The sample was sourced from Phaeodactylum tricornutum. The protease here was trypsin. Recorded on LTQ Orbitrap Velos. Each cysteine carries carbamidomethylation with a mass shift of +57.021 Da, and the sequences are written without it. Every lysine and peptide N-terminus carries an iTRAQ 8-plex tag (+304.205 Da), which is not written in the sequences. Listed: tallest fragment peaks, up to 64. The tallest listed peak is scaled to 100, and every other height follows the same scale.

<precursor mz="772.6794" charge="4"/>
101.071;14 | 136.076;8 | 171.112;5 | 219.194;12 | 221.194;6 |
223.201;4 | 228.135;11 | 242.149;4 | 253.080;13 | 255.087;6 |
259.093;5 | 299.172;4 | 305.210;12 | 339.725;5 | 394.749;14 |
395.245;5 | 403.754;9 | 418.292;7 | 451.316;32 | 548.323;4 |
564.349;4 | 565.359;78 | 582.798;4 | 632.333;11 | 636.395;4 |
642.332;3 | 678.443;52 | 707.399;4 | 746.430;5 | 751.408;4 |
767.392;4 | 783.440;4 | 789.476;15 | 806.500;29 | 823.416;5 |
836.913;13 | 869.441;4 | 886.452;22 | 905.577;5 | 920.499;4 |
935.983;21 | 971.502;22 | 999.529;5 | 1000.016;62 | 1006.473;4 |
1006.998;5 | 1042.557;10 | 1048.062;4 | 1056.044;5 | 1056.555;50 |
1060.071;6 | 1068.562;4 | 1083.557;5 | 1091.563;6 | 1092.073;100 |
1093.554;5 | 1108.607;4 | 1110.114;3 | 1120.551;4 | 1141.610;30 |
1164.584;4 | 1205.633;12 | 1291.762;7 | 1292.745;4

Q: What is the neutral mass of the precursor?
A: 3086.688 Da [(m/z − 1.00728) × 4].

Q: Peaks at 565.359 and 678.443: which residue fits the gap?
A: The interval measures 113.084 and matches leucine or isoleucine (L/I), residue mass 113.084.

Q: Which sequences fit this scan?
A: LEM(+15.99)EINNVSANHVVAGLAVQLNK, probability 99%

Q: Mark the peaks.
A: b18²⁺ at 1092.073, y2 at 565.359, b16²⁺ at 1000.016, y3 at 678.443, b17²⁺ at 1056.555, y1 at 451.316, b19²⁺ at 1141.610, y4 at 806.500, b13²⁺ at 886.452, b15²⁺ at 971.502, b14²⁺ at 935.983, y4-NH3 at 789.476, immonium Q at 101.071, b12²⁺ at 836.913, b20²⁺ at 1205.633, whole tag at 305.210, int IN at 228.135, y4²⁺ at 403.754, b1 at 418.292, y4-NH3²⁺ at 395.245, b4 at 823.416, y5 at 905.577, y3²⁺ at 339.725, b18-NH3²⁺ at 1083.557, int VA at 171.112, b7 at 1164.584, int QL at 242.149, int AVQ at 299.172

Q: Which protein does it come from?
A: Beta-adaptin appendage C-terminal subdomain domain-containing protein (PtAP1/2beta, B7S4C6), residues 676 to 698.

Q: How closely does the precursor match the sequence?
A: The error is -4.0 ppm relative to the theoretical m/z of 772.6825.